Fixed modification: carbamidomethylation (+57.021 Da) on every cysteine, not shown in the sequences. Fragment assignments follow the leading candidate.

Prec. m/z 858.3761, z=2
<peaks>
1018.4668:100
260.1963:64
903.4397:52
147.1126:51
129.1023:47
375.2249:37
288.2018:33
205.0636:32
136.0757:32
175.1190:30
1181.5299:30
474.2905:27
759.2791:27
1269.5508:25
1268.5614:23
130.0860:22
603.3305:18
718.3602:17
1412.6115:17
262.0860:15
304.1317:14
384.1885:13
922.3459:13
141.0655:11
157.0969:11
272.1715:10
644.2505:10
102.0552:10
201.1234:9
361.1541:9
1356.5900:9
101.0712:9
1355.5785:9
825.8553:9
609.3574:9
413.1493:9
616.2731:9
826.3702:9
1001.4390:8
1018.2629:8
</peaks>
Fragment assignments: 147.11 [y1 +K] | 260.20 [y2 +I] | 375.22 [y3 +D] | 474.29 [y4 +V] | 603.33 [y5 +E] | 718.36 [y6 +D] | 903.44 [y8 +GQ] | 1018.47 [y9 +N[Deamidated]] | 1181.53 [y10 +Y] | 1268.56 [y11 +S] | 1412.61 [y13 +GS] | 157.10 [b2 +VG] | 304.13 [b3 +M[Oxidation]] | 361.15 [b4 +G] | 130.09 [y1-17] | 1001.44 [y9-17] | 384.19 [b5-64] | 129.10 [a2] | 826.37 [p-64^2] | 205.06 [GM[Oxidation] internal] | 262.09 [GM[Oxidation]G internal] | 101.07 [Imm-Q] | 102.06 [Imm-E] | 136.08 [Imm-Y]
Peptide matches:
1) VGM[Oxidation]GSSYN[Deamidated]GQDEVDIK 99%
Modifications: oxidation on M3 and deamidation on N8
Elemental formula: C70H110N18O30S
Precursor mass error: +1.2 ppm
Explained intensity: 74%
Bonds covered: 13 of 15

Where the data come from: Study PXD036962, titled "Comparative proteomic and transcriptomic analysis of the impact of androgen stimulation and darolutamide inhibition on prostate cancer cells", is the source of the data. Source species: Homo sapiens. Conditions of this sample: strain: VCaP; material: prostate cancer cell line. The peptides result from digestion with trypsin. Fragment spectra were generated by HCD and measured on Q Exactive Plus.